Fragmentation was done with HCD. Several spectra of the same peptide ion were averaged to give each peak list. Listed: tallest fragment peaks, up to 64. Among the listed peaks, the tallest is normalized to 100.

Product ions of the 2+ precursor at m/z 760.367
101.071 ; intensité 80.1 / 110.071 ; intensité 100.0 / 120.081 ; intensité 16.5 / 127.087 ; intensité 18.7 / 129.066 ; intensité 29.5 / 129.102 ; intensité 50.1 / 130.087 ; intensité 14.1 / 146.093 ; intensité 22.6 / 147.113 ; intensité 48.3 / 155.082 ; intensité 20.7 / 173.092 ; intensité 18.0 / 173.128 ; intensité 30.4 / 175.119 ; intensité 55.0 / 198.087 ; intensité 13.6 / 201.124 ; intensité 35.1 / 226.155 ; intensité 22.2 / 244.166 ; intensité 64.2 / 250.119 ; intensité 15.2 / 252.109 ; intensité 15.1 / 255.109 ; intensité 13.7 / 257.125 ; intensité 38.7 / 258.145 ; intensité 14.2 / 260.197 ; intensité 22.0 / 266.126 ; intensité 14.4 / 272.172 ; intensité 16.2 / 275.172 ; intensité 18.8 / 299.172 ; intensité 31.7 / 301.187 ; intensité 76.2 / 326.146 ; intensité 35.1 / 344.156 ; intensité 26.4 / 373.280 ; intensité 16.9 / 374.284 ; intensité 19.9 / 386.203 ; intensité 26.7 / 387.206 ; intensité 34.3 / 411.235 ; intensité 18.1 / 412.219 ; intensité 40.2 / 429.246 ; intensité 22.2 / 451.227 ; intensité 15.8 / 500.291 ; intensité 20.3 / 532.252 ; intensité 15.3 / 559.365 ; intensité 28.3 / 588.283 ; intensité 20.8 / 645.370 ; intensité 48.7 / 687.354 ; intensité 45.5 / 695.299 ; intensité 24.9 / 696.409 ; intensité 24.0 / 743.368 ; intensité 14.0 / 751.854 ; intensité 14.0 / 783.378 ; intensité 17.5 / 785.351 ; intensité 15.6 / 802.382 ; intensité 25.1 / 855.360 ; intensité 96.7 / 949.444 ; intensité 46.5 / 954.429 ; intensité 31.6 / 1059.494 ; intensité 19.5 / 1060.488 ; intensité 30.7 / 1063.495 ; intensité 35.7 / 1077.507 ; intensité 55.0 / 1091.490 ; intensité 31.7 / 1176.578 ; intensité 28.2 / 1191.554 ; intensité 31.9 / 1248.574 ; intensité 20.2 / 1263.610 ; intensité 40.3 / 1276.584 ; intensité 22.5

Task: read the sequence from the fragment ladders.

Charge 2+ and m/z 760.367 put the neutral mass of the precursor at 1518.719 Da.

We read the y series from the C-terminus, starting from water plus a proton (19.018):
y1 147.113: +128.095 = K
y2 244.166: +97.053 = P
y3 301.187: +57.021 = G
y4 429.246: +128.059 = Q
y 802.382: +373.136 = a gap, not read here
y 949.444: +147.062 = F
y 1077.507: +128.063 = Q
y 1176.578: +99.071 = V
y 1263.610: +87.032 = S
From: last y ion; to: whole peptide (MH+); difference: 256.12 = possibly Q + Q

Starting from a proton (1.007), the b series reads from the N-terminus:
b 129.066: +128.059 = tentatively Q, or A + G, order unknown
b 257.125: +128.059 = Q
b 344.156: +87.031 = S
b 855.360: +511.204 = a gap, not read here
b 954.429: +99.069 = V
b 1091.490: +137.061 = H

Given the precursor mass, the b ion at 855.360 and the y ion at 802.382 break bonds that are 137.01 apart: D(+21.98)

These steps get as far as <128.059>QSVQFD(na)VHQGPK, leaving the gaps open.

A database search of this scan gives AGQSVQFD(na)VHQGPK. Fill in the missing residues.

AG weighs 128.059, for the gap of 128.059.
Whole peptide: calculated 1518.719 Da, measured 1518.719.

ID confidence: 0.99
Fragment ions: 147.113 y1, 244.166 y2, 301.187 y3, 429.246 y4, 802.382 y7, 949.444 y8, 1077.507 y9, 1176.578 y10, 1263.610 y11, 129.066 b2, 257.125 b3, 344.156 b4, 855.360 b8, 954.429 b9, 1091.490 b10, 129.102 y1-H2O, 130.087 y1-NH3, 226.155 y2-H2O, 411.235 y4-H2O, 412.219 y4-NH3, 785.351 y7-NH3, 1059.494 y9-H2O, 1060.488 y9-NH3, 326.146 b4-H2O, 101.071 a2, 1063.495 a10, 751.854 precursor-NH3 2+, 127.087 internal-GP-CO, 155.082 internal-GP, 266.126 internal-HQ, 110.071 immonium H, 120.081 immonium F